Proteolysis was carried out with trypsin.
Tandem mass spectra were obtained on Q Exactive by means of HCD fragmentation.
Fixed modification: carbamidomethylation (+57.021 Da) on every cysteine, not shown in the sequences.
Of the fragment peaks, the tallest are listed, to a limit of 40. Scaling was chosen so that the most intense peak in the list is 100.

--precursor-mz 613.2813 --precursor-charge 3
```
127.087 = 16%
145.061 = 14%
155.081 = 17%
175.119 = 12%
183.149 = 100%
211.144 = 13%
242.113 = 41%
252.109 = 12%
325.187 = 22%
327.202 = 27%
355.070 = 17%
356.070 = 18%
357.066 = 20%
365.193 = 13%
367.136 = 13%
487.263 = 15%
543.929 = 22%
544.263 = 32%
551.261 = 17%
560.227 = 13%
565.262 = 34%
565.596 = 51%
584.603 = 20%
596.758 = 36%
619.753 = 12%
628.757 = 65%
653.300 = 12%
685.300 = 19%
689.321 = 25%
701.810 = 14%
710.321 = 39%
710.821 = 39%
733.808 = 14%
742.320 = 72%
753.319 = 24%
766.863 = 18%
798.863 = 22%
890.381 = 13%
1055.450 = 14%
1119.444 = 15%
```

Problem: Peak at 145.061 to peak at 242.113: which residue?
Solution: With a residue mass of 97.053, proline (P) matches the gap of 97.052.

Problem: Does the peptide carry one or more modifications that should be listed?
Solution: Yes, modified as follows: oxidation on M14.

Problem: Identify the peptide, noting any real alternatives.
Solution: {"SGPINIHNDHSDTM[+15.9949]GAR": 0.99}

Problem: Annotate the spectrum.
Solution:
145.061 → b2
175.119 → y1
242.113 → b3
325.187 → int PIN
365.193 → int NIH
367.136 → int HND
487.263 → y5-CH4SO
551.261 → y5
560.227 → y10^2+
565.262 → y15^3+
565.596 → y15^3+ M+1
596.758 → y11-CH4SO^2+
619.753 → y11-H2O^2+
628.757 → y11^2+
653.300 → y12-CH4SO^2+
685.300 → y12^2+
689.321 → y7-CH4SO
710.321 → y13-CH4SO^2+
710.821 → y13-CH4SO^2+ M+1
733.808 → y13-NH3^2+
742.320 → y13^2+
753.319 → y7
766.863 → y14-CH4SO^2+
798.863 → y14^2+
890.381 → y8
1055.450 → y10-CH4SO
1119.444 → y10